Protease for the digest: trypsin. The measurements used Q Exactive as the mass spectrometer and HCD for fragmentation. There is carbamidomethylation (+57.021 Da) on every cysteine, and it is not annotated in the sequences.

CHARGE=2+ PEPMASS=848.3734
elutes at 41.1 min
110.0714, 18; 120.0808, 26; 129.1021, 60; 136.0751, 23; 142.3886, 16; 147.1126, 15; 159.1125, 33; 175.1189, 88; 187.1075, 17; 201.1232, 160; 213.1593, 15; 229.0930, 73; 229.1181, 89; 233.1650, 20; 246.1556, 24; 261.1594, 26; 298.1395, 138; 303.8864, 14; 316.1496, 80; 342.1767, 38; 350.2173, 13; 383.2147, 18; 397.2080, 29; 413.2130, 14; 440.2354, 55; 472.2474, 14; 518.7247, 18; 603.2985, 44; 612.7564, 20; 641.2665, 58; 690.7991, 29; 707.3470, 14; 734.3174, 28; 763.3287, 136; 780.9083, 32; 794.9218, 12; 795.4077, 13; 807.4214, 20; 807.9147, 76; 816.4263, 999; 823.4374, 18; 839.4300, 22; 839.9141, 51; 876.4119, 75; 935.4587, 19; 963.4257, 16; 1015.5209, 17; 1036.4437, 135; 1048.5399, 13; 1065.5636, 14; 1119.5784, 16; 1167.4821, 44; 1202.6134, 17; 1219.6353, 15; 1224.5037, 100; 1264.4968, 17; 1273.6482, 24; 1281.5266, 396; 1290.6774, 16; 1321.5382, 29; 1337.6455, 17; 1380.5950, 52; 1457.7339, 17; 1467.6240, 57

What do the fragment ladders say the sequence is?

Precursor m/z 848.3734 at 2+ works out to 1694.732 Da neutral mass.

y series, C-terminal residue first, counted from water plus a proton (19.018):
y1 175.1189: +156.1011 = R
y2 246.1556: +71.0367 = A
y3 383.2147: +137.0591 = H
y4 440.2354: +57.0207 = G
y5 603.2985: +163.0631 = Y
y6 763.3287: +160.0302 = C(+57.02)
y7 876.4119: +113.0832 = L/I
y8 1036.4437: +160.0318 = C(+57.02)
y9 1167.4821: +131.0384 = M
y10 1224.5037: +57.0216 = G
y11 1281.5266: +57.0229 = G
y12 1380.5950: +99.0684 = V
y13 1467.6240: +87.0290 = S
From the end of the y ladder to the whole peptide (MH+): 228.12 = a gap, perhaps D + L/I, or E + V

Stepping through the b ions from the N-terminus, beginning from a proton (1.007):
b2 229.1181: +228.1108 = a gap, perhaps D + L/I, or E + V, or M + P
b3 316.1496: +87.0315 = S

Result: [gap 228.1108]SVGGMCLCYGHAR, incomplete where a mass is shown. L = Leu or Ile.

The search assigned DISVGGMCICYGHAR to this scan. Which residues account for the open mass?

The gap of 228.1108 is DI, calculated 228.111.
Peptide mass: 1694.733 Da (calculated).

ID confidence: near certain, 99%
Interpreted peaks:
* 1281.5266 = y11
* 201.1232 = a2
* 298.1395 = b3-H2O
* 763.3287 = y6
* 1036.4437 = y8
* 1224.5037 = y10
* 229.1181 = b2
* 175.1189 = y1
* 316.1496 = b3
* 876.4119 = y7
* 641.2665 = y11(2+)
* 1467.6240 = y13
* 440.2354 = y4
* 1380.5950 = y12
* 603.2985 = y5
* 1167.4821 = y9
* 159.1125 = internal SV-CO
* 397.2080 = b4-H2O
* 690.7991 = y12(2+)
* 734.3174 = y13(2+)
* 246.1556 = y2
* 136.0751 = imm. Y
* 612.7564 = y10(2+)
* 518.7247 = y8(2+)
* 110.0714 = imm. H
* 383.2147 = y3
* 1264.4968 = y11-NH3
* 187.1075 = internal SV